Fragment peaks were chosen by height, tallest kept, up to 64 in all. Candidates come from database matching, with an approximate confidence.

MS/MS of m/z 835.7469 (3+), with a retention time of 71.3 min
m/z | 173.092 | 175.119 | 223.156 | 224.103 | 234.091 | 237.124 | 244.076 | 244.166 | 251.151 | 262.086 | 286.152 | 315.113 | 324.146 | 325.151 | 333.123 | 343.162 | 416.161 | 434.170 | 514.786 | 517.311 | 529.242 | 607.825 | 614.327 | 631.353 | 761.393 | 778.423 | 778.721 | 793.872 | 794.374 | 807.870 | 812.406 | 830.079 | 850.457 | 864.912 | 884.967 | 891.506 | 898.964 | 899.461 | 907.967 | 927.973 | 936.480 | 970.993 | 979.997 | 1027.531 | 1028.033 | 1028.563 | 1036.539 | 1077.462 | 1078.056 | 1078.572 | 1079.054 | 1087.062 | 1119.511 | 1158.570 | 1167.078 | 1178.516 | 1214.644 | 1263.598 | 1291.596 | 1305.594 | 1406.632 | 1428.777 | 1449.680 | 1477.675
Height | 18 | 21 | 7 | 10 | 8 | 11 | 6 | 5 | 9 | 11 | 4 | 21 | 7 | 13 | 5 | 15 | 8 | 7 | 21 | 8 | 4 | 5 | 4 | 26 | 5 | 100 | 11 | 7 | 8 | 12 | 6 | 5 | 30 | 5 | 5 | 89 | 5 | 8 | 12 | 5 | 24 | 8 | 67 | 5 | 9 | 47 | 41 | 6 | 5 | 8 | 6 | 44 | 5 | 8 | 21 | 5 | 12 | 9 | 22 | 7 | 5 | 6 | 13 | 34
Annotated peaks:
  173.092 b2+
  175.119 y1+
  223.156 internal HL-CO
  234.091 internal TC(+57.02)-CO
  244.076 internal TC(+57.02)-H2O
  251.151 internal HL
  262.086 internal TC(+57.02)
  286.152 y2-NH3+
  315.113 b3-H2O+
  324.146 internal WH
  333.123 b3+
  416.161 b4-H2O+
  434.170 b4+
  514.786 y8++
  517.311 y4+
  529.242 b5-H2O+
  607.825 y9++
  614.327 y5-NH3+
  631.353 y5+
  761.393 y6-NH3+
  778.423 y6+
  807.870 b14++
  830.079 precursor-NH3+++
  850.457 y13++
  891.506 y7+
  898.964 y14-H2O++
  899.461 y14-NH3++
  907.967 y14++
  927.973 y15-NH3++
  936.480 y15++
  970.993 y16-H2O++
  979.997 y16++
  1027.531 y17-H2O++
  1028.033 y17-NH3++
  1028.563 y8+
  1036.539 y17++
  1077.462 b10+
  1078.056 y18-H2O++
  1087.062 y18++
  1158.570 y19-NH3++
  1167.078 y19++
  1178.516 b11+
  1214.644 y9+
  1263.598 a12+
  1291.596 b12+
  1428.777 y11+
  1449.680 a13+
  1477.675 b13+
Leading candidate: ATC(+57.02)TLSGN(+0.98)RDTLWHLFNTLQR
ID confidence: 99%
Lower-ranked matches: nothing close
Modifications: carbamidomethylation on C3 and deamidation on N8 | Chemical formula: C108H169N33O34S | Theoretical neutral mass: 2504.2230 Da | Cleavages seen: 16 of 20 | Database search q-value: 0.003 | Source protein: Mitochondrial antiviral-signaling protein (MAVS, Q7Z434) | Observed mass: 2504.219 Da

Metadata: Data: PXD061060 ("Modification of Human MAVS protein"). The sample was prepared from Homo sapiens. Conditions of this sample: strain: HEK293; material: immunoprecipitated MAVS protein gel band; genotype: MAVS overexpression (plasmid transfection); time: 24 h after transfection; extract: MAVS immunoprecipitation, in-gel trypsin digest. Digestion of the proteins employed trypsin. Spectra from Orbitrap Exploris 480, fragmentation method HCD.